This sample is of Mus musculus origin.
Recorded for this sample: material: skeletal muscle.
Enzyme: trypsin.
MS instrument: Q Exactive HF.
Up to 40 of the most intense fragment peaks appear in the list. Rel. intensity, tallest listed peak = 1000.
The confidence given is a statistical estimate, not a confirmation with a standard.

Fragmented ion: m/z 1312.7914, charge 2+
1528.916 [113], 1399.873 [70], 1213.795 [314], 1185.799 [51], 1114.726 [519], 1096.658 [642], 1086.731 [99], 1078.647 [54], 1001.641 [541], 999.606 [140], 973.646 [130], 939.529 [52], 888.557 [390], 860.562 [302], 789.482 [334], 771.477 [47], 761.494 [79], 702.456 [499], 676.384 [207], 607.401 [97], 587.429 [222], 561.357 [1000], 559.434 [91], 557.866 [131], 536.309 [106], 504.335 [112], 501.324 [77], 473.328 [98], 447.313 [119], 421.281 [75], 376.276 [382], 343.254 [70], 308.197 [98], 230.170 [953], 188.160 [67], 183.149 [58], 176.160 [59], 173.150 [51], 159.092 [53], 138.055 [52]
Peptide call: [TMT6plex]-K[TMT6plex]DSVLLVWEPPIIDGGAK[TMT6plex]
Match confidence: confident
Formula: C114[13C]12H205N24[15N]3O32 | Share of listed intensity explained: 91% | Bonds covered: 15 of 17 | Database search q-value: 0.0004 | Source protein: Titin (Ttn, A2ASS6) | Species: Mus musculus | Measured neutral mass: 2623.568 Da | Order taken from the database: P11-I13
Interpreted peaks: 376.276 y1; 447.313 y2; 504.335 y3; 561.357 y4; 676.384 y5; 999.606 y8; 1096.658 y9; 587.429 b1; 702.456 b2; 789.482 b3; 888.557 b4; 1001.641 b5; 1114.726 b6; 1213.795 b7; 1399.873 b8; 1528.916 b9; 1078.647 y9-18; 771.477 b3-18; 559.434 a1; 761.494 a3; 860.562 a4; 973.646 a5; 1086.731 a6; 1185.799 a7; 308.197 PPI internal; 421.281 PPII internal; 536.309 PPIID internal; 159.092 W immonium; 230.170 cleaved tag